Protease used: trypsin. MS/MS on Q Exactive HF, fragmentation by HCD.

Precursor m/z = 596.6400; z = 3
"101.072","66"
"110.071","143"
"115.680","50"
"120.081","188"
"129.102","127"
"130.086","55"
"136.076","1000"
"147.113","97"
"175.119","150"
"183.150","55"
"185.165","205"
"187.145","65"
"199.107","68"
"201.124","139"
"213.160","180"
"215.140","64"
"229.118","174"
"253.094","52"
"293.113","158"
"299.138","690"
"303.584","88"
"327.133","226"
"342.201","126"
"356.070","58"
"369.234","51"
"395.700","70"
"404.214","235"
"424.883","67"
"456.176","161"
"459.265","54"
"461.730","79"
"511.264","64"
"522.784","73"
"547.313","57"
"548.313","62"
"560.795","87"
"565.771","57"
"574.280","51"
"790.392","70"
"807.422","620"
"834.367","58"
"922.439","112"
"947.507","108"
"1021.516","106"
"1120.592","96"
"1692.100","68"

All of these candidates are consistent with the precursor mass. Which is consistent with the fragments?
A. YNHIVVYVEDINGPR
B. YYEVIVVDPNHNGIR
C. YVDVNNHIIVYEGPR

Choice B, YYEVIVVDPNHNGIR. Compare the matched b and y ions: 1 for A, 12 for B and 1 for C.

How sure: very strong, 99%
Labelled peaks: imm. Y at 136.08; a2 at 299.14; y7 at 807.42; y7++ at 404.21; b2 at 327.13; int. VI-CO at 185.17; int. VI at 213.16; int. EV at 229.12; b3 at 456.18; int. YE at 293.11; y1 at 175.12; imm. H at 110.07; int. EV-CO at 201.12; int. EVI at 342.20; y8 at 922.44; y9 at 1021.52; y10 at 1120.59; y10++ at 560.80; y8++ at 461.73; y7-NH3++ at 395.70; y7-NH3 at 790.39; y9++ at 511.26; y4 at 459.27